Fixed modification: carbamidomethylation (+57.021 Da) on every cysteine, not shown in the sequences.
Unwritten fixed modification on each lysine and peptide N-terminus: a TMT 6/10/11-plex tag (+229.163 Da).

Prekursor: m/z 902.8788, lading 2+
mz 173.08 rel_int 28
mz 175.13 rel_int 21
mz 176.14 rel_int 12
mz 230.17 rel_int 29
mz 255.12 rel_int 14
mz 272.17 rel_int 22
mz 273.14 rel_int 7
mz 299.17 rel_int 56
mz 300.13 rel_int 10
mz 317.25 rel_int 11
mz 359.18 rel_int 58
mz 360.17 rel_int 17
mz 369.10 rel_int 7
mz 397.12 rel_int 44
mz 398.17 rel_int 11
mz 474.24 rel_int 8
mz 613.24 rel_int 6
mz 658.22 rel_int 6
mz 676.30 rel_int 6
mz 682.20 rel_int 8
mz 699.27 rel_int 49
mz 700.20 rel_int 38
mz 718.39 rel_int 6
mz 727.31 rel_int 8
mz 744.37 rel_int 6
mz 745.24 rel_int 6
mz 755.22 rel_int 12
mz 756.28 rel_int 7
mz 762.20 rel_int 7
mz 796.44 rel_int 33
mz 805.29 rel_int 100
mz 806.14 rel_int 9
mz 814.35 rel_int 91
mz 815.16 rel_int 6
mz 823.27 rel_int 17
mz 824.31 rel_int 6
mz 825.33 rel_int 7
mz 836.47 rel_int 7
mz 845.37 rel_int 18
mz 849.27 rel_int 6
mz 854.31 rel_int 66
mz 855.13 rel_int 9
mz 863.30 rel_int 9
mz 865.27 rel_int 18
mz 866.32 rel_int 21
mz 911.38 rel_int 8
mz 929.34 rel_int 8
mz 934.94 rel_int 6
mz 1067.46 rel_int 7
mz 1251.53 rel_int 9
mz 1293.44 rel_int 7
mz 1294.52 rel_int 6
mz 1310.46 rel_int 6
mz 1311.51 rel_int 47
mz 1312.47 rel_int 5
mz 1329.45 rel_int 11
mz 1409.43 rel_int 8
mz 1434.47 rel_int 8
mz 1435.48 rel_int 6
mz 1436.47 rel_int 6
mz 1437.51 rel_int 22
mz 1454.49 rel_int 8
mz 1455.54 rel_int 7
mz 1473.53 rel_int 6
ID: S(ph)PFNSPS(ph)PQDSPR (probable) / S(ph)PFNS(ph)PSPQDSPR (unlikely)
The fragments leave the site open.
Chemical formula: C68[13C]4H112N19[15N]O30P2
Precursor mass error: -0.1 ppm
Bonds covered: 9 of 12
Organism: Homo sapiens
Order taken from the database: F3-N4, S5-P6, P8-Q9
Marked peaks, assuming the first: 175.13 y1, 255.12 y2-NH3, 272.17 y2, 359.18 y3, 360.17 y3 M+1, 369.10 a1, 397.12 b1, 398.17 b1 M+1, 474.24 y4, 613.24 a3, 682.20 y6-NH3, 699.27 y6, 727.31 a4, 744.37 b5-H3PO4, 755.22 b4, 756.28 b4 M+1, 814.35 a5, 825.33 b5-NH3, 849.27 y7-NH3, 854.31 parent-H3PO4^2+, 865.27 y8-H3PO4, 866.32 y7, 911.38 a6, 1293.44 y11-H2O, 1310.46 y12-H3PO4, 1311.51 y11, 1312.47 y11 M+1

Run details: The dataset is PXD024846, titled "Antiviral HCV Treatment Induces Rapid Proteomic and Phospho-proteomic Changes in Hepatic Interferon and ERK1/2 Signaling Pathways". This one is from Homo sapiens. Recorded for this sample: material: liver biopsy; clinical group: chronic hepatitis C virus infection; treatment: before and after direct-acting antiviral therapy mixed in TMT plex. Spectra from Orbitrap Fusion. MS2 resolution: low (0.5 m/z tolerance).